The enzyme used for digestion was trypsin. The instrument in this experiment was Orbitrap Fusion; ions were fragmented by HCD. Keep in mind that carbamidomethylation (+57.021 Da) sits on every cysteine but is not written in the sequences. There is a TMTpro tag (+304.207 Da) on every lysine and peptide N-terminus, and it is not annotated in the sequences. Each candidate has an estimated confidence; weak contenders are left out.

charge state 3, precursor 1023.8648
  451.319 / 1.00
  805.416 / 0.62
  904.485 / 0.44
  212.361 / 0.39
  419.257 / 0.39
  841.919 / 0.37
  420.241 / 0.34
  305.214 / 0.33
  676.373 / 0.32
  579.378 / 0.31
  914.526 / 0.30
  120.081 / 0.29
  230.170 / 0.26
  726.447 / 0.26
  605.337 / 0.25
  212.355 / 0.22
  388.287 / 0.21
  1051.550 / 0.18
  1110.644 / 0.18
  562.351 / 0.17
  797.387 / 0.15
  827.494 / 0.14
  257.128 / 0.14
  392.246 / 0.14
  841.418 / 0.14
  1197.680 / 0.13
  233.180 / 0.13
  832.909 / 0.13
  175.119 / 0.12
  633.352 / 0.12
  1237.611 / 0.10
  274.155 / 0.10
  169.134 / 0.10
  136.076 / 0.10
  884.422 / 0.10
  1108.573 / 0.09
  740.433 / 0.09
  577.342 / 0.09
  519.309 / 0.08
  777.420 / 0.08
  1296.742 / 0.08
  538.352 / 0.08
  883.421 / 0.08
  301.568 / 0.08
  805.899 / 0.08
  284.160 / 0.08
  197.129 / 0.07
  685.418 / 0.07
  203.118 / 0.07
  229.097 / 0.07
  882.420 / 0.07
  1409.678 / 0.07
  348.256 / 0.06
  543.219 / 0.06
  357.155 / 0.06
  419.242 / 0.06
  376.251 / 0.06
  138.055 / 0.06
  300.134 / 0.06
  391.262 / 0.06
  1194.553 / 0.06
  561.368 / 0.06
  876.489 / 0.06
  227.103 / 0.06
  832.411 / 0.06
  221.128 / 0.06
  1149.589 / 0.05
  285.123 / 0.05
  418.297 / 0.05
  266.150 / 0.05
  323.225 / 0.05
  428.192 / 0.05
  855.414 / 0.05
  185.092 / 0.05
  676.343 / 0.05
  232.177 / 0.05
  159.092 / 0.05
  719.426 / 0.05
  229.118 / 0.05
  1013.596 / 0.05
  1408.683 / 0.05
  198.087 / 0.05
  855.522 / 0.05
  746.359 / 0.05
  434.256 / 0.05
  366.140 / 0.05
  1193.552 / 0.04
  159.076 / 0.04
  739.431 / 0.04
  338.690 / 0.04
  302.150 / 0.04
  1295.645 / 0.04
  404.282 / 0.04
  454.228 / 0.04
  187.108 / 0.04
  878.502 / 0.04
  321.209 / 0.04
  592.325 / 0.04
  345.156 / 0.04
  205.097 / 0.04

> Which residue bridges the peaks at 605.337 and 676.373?
That is a gap of 71.036, so it matches alanine (A) (residue mass 71.037).

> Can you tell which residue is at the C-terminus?
Lysine [K].

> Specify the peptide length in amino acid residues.
Residue count: 22.

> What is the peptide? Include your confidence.
NWAEVFGEGNM[Oxidation]FAVSPVSTFQK
P(correct): 90%

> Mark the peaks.
* 451.319 = y1+
* 805.416 = b4+
* 904.485 = b5+
* 419.257 = b1+
* 305.214 = tag ion
* 676.373 = b3+
* 579.378 = y2+
* 914.526 = y5+
* 120.081 = immonium F
* 726.447 = y3+
* 605.337 = b2+
* 1051.550 = b6+
* 1110.644 = y7+
* 562.351 = y2-NH3+
* 827.494 = y4+
* 1197.680 = y8+
* 1237.611 = b8+
* 169.134 = PV-CO internal
* 1108.573 = b7+
* 577.342 = a2+
* 777.420 = a4+
* 1296.742 = y9+
* 284.160 = VSP internal
* 197.129 = PV internal
* 1409.678 = b10+ M+1
* 391.262 = a1+
* 561.368 = y2-H2O+
* 876.489 = a5+
* 266.150 = VSP-H2O internal
* 185.092 = SP internal
* 159.092 = immonium W
* 229.118 = EV internal
* 1013.596 = y6+
* 1408.683 = b10+
* 187.108 = VS internal
* 205.097 = FG internal